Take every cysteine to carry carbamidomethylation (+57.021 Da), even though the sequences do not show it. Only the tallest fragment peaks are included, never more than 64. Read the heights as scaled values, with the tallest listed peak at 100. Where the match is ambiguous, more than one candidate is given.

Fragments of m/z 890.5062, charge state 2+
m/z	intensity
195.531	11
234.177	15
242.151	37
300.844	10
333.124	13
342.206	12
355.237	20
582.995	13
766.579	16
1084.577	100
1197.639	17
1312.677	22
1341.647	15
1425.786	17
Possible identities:
1. IQLLDLPGIIQGASEGR (confidence 90%)
Elemental formula: C78H134N22O25
Monoisotopic mass: 1778.9890 Da
Precursor error: +4.9 ppm
Bonds covered: 5 of 16
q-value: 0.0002
Observed mass: 1778.998 Da
Order taken from the database: I1-Q2, P7-R17
Identified fragments: 242.151 (b2); 342.206 (internal-LLD); 355.237 (b3); 1084.577 (y11); 1197.639 (y12); 1312.677 (y13); 1425.786 (y14)

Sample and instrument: Protease: trypsin. Precursor fragmentation: HCD.